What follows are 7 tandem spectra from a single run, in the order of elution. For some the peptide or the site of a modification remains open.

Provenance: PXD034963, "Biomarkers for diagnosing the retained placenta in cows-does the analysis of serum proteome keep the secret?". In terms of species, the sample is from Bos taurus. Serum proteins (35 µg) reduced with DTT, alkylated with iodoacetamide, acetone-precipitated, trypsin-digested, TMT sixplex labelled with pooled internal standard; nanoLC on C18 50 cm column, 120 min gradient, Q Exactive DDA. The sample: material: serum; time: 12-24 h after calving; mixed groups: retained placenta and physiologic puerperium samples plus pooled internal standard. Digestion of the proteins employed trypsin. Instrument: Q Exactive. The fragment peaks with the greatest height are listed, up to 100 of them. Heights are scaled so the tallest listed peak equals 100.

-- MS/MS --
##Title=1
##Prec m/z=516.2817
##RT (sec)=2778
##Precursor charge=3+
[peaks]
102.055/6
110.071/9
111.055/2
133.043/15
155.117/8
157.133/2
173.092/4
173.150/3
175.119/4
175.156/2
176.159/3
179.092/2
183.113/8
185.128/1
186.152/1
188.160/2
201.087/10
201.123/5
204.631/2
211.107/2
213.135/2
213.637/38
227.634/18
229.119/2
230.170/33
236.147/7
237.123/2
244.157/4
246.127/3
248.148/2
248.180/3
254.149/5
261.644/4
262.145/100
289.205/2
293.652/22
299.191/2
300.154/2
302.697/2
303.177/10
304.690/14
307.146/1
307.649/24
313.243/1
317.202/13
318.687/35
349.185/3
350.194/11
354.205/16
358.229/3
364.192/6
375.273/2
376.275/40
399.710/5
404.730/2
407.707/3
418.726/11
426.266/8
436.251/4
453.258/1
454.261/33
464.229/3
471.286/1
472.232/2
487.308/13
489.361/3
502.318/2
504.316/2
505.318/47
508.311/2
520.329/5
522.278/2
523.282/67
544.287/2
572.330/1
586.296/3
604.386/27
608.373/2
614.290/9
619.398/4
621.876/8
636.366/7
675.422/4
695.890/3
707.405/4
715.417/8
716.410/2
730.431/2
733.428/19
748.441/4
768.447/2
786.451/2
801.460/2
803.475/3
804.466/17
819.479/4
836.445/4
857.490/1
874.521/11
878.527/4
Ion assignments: no assignments
Top candidate: unknown
Precursor neutral mass: 1545.823 Da

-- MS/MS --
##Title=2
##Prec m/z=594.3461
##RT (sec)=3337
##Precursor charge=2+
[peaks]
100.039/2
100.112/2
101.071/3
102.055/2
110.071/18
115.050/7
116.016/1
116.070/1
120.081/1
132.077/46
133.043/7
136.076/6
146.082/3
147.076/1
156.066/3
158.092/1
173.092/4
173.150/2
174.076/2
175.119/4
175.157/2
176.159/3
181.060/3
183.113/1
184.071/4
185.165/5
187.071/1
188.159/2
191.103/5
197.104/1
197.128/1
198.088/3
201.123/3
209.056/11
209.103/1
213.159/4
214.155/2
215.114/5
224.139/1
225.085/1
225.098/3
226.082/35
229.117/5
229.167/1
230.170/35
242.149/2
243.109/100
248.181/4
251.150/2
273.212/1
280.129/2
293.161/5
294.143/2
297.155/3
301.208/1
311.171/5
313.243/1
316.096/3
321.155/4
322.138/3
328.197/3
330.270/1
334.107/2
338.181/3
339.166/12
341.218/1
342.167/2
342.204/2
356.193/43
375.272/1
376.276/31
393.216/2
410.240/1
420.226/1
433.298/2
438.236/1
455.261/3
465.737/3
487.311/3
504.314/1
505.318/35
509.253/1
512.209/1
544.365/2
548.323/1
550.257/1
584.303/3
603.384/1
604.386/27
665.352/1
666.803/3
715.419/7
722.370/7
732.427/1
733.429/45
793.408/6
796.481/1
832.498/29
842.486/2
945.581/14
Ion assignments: {"y1": 376.276, "y2": 505.318, "y3": 604.386, "y4": 733.429, "y5": 832.498, "y6": 945.581, "b2": 243.109, "b3": 356.193, "b4": 455.261, "b5": 584.303, "y2-H2O": 487.311, "y4-H2O": 715.419, "b2-H2O": 225.098, "b2-NH3": 226.082, "b3-H2O": 338.181, "b3-NH3": 339.166, "b4-NH3": 438.236, "a2": 215.114, "a3": 328.197, "internal LV-CO": 185.165, "internal VE-CO": 201.123, "internal LV": 213.159, "internal QL-CO": 214.155, "internal VE": 229.117, "internal QL": 242.149, "internal QLV": 341.218, "internal LVE": 342.204, "immonium Q": 101.071, "immonium E": 102.055, "intact tag": 230.170}
Top candidate: NQLVEVEK(+229.16) (confidence 99%)
Precursor mass error: +1.3 ppm | Backbone bonds with an ion: 6 of 7 | From protein: Haptoglobin (HP, Q2TBU0) | Precursor neutral mass: 1186.678 Da | Residues whose order the peaks leave open: N1-Q2

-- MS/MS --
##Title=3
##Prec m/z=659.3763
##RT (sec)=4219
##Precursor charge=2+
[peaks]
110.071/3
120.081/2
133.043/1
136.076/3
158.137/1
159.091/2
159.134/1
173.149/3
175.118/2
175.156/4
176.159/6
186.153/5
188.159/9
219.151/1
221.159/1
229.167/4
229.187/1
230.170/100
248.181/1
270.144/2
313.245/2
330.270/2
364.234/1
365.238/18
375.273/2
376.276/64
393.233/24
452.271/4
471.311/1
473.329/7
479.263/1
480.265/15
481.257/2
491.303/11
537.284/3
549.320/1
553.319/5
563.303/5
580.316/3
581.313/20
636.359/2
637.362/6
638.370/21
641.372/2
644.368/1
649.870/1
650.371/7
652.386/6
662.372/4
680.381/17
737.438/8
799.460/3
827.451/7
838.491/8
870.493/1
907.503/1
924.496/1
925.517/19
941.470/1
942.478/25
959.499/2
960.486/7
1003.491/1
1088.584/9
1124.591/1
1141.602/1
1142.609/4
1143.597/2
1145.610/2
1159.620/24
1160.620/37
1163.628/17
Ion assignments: {"y1": 376.276, "y2": 491.303, "y3": 638.370, "y4": 737.438, "y5": 838.491, "y6": 925.517, "b1": 393.233, "b2": 480.265, "b3": 581.313, "b4": 680.381, "b5": 827.451, "b6": 942.478, "y6-H2O": 907.503, "b3-H2O": 563.303, "b4-H2O": 662.372, "a1": 365.238, "a2": 452.271, "a3": 553.319, "a4": 652.386, "a5": 799.460, "precursor-H2O²⁺": 650.371, "immonium F": 120.081, "immonium Y": 136.076, "intact tag": 230.170}
Top candidate: (+229.16)-YSTVFDK(+229.16) (confidence 99%)
Precursor mass error: -0.1 ppm | Backbone bonds with an ion: 6 of 6 | From protein: Albumin (ALB, P02769) | Precursor neutral mass: 1316.738 Da | Termini: one end was not made by the enzyme | Residues whose order the peaks leave open: none

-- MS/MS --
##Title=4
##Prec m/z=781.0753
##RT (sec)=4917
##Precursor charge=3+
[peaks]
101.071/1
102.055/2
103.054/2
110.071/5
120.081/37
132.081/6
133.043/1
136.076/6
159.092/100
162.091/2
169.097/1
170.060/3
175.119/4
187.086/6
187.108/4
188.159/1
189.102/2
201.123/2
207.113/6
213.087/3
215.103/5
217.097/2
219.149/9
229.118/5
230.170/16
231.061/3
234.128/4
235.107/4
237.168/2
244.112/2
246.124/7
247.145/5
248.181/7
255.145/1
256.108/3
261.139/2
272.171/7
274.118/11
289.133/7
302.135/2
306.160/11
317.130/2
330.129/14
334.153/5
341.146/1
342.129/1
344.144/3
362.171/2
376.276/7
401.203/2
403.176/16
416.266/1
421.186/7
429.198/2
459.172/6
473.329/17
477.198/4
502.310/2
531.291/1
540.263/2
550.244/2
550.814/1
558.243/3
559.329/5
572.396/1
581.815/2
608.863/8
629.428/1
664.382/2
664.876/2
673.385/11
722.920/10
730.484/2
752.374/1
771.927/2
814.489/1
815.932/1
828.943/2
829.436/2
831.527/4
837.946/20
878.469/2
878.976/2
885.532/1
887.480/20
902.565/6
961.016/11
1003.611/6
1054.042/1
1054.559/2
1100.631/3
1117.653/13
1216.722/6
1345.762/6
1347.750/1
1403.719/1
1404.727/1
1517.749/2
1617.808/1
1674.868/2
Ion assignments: {"y1": 175.119, "y2": 272.171, "y3": 629.428, "y4": 730.484, "y5": 831.527, "y5²⁺": 416.266, "y6": 902.565, "y7": 1003.611, "y7²⁺": 502.310, "y8": 1117.653, "y8²⁺": 559.329, "y9": 1216.722, "y9²⁺": 608.863, "y10": 1345.762, "y10²⁺": 673.385, "y11²⁺": 722.920, "y13²⁺": 837.946, "y14²⁺": 887.480, "y15²⁺": 961.016, "b2": 235.107, "b3": 421.186, "y2-NH3": 255.145, "y6-NH3": 885.532, "y8-NH3": 1100.631, "y8-NH3²⁺": 550.814, "y10-H2O²⁺": 664.382, "y10-NH3²⁺": 664.876, "y13-H2O²⁺": 828.943, "y13-NH3²⁺": 829.436, "y14-H2O²⁺": 878.469, "b2-H2O": 217.097, "b3-H2O": 403.176, "b4-H2O": 550.244, "a2": 207.113, "internal VD-CO": 187.108, "internal VE-CO": 201.123, "internal VD": 215.103, "internal FV-CO": 219.149, "internal VE": 229.118, "internal DD": 231.061, "internal SW-CO": 246.124, "internal FV": 247.145, "internal SW-H2O": 256.108, "internal SW": 274.118, "internal WF-CO": 306.160, "internal VDD": 330.129, "internal WF": 334.153, "internal DVE": 344.144, "internal FVD": 362.171, "internal VDDV": 429.198, "internal DDVE": 459.172, "internal FVDD": 477.198, "immonium E": 102.055, "immonium F": 120.081, "immonium W": 159.092, "intact tag": 230.170, "y14-H2O²⁺ M+1": 878.976}
Top candidate: FSWFVDDVEVNTATTK(+229.16)PR (confidence 99%)
Precursor mass error: +3.7 ppm | Backbone bonds with an ion: 15 of 17 | From protein: Ig-like domain-containing protein (A0A3Q1M3L6) | Precursor neutral mass: 2340.204 Da | Residues whose order the peaks leave open: F1-S2

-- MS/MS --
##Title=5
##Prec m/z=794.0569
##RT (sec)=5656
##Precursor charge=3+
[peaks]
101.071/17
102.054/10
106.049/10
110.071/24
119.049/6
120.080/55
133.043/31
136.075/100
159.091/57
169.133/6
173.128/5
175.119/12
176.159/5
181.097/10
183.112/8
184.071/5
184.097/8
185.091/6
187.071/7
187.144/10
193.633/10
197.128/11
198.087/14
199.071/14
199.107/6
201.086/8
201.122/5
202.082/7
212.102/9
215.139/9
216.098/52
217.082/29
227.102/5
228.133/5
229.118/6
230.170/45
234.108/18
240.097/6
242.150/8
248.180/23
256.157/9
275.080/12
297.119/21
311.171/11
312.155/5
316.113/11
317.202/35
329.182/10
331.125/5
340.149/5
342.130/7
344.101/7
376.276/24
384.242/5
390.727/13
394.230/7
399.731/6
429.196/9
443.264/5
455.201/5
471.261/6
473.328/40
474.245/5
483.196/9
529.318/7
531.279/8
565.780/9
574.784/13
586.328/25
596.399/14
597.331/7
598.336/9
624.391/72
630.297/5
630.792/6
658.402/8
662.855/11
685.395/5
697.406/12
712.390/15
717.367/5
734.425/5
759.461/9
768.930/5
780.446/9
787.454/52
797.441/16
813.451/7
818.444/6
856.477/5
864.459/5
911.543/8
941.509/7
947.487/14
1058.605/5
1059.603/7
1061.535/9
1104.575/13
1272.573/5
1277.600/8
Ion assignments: {"y1": 106.049, "y2": 234.108, "b1": 317.202, "b4": 624.391, "b5": 787.454, "b6": 947.487, "b7": 1061.535, "b9": 1277.600, "y2-H2O": 216.098, "y2-NH3": 217.082, "y3-H2O": 329.182, "a4": 596.399, "a5": 759.461, "internal DAE": 316.113, "internal NSE": 331.125, "internal EIDA": 429.196, "internal PPLY": 471.261, "immonium Q": 101.071, "immonium E": 102.054, "immonium C(cam)": 133.043, "immonium Y": 136.075, "intact tag": 230.170}
Top candidate: (+229.16)-SPPLYC(+57.02)NSEIDAEINTLQS (confidence 90%)
Precursor mass error: +0.9 ppm | Backbone bonds with an ion: 8 of 18 | Precursor neutral mass: 2379.149 Da | Termini: one end was not made by the enzyme | Residues whose order the peaks leave open: P2-L4, S8-E9, I10-L17

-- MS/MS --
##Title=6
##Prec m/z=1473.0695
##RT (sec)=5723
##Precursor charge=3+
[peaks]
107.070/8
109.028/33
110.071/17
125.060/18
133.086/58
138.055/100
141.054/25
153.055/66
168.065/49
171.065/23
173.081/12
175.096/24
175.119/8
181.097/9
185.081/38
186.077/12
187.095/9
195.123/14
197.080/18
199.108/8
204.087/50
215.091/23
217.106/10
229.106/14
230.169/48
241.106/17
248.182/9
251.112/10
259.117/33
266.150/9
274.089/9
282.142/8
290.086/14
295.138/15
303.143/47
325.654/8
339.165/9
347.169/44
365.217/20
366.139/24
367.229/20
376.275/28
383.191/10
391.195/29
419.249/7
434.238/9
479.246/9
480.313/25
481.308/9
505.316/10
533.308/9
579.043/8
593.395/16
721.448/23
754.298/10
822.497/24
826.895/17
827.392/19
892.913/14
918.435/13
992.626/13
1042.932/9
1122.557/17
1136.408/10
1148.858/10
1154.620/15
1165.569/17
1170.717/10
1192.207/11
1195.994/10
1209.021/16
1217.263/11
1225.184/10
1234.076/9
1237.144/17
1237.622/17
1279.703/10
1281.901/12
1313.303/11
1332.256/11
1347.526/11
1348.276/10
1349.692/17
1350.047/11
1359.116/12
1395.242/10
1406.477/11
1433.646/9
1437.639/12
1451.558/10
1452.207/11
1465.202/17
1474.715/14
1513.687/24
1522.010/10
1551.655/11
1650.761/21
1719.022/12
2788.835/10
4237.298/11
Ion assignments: {"y1": 376.275, "y2": 505.316, "y7": 1122.557, "b1": 367.229, "b2": 480.313, "b3": 593.395, "b4": 721.448, "b5": 822.497, "b13²⁺": 826.895, "b25²⁺": 1452.207, "immonium H": 110.071, "intact tag": 230.169, "b13²⁺ M+1": 827.392}
Top candidate: (+229.16)-HLIQTPSGC(+57.02)GEQN(+0.98)MIGMTPTVIAVHYLDSTDQWEK(+229.16) selected as M+1 (confidence 70%) / (+229.16)-HLIQTPSGC(+57.02)GEQ(+0.98)NMIGMTPTVIAVHYLDSTDQWEK(+229.16) selected as M+1 (confidence 15%) / (+229.16)-HLIQTPSGC(+57.02)GEQNMIGMTPTVIAVHYLDSTDQWEK(+229.16) selected as M+2 (confidence 5%)
Precursor neutral mass: 4416.187 Da (M+1 peak)

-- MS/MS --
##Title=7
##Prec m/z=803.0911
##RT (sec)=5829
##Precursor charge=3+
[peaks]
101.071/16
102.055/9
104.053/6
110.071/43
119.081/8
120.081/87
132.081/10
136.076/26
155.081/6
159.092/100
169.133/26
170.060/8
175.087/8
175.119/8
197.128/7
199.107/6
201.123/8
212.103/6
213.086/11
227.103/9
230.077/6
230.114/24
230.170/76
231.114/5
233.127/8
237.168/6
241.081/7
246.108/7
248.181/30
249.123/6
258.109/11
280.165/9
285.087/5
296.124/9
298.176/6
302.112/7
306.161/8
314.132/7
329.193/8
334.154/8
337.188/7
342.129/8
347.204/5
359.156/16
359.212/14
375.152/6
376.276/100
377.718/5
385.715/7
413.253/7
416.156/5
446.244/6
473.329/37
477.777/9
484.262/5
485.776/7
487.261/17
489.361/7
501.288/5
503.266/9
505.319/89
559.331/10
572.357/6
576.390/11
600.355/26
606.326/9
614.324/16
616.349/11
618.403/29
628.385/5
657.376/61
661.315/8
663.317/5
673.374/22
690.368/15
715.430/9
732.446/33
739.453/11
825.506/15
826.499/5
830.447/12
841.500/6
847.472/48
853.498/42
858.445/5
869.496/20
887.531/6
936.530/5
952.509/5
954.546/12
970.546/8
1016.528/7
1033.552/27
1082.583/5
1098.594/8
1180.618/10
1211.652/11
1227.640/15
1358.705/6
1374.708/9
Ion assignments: {"y1": 376.276, "y2": 505.319, "y3": 618.403, "y4": 732.446, "y5": 847.472, "y6": 1033.552, "y7": 1180.618, "b1": 359.212, "b3": 600.355, "b4": 657.376, "b6": 869.496, "b7": 970.546, "b8": 1098.594, "b9": 1227.640, "b10": 1374.708, "y5-NH3": 830.447, "y6-NH3": 1016.528, "a3": 572.357, "a6": 841.500, "internal VT": 201.123, "internal TQ-H2O": 212.103, "internal DN": 230.077, "internal TQ": 230.114, "internal QE": 258.109, "internal WD": 302.112, "internal FW-CO": 306.161, "internal FW": 334.154, "internal TQE": 359.156, "internal WDN": 416.156, "immonium Q": 101.071, "immonium E": 102.055, "immonium F": 120.081, "immonium W": 159.092, "intact tag": 230.170}
Top candidate: (+229.16)-EQLGP(+15.99)VTQEFWDNLEK(+229.16) (confidence 30%)
Precursor neutral mass: 2406.251 Da